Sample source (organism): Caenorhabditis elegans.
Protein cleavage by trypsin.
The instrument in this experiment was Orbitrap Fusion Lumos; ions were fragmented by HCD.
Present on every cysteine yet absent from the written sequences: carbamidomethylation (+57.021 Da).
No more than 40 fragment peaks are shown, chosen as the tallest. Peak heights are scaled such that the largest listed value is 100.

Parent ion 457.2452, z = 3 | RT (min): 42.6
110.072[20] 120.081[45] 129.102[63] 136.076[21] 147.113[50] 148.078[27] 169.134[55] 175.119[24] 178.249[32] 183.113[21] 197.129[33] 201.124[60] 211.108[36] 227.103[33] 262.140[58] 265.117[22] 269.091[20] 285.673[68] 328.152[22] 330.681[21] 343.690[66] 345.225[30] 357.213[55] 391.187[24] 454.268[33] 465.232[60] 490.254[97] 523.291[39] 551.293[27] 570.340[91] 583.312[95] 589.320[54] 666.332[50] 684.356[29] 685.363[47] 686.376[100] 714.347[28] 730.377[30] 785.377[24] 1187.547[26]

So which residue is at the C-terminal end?
K = lysine.

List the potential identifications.
- KEVPETPVVEDK, high

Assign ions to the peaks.
129.102 -> y1-H2O; 147.113 -> y1; 262.140 -> y2; 328.152 -> internal PET; 343.690 -> y6^2; 357.213 -> b3; 391.187 -> y3; 454.268 -> b4; 490.254 -> y4; 583.312 -> b5; 589.320 -> y5; 684.356 -> b6; 685.363 -> prec^2; 686.376 -> y6

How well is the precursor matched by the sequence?
The theoretical value, m/z 457.2452, yields a relative error of +0.1 ppm.

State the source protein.
AT hook Transcription Factor family (attf-2, O17406), residues 158 to 169.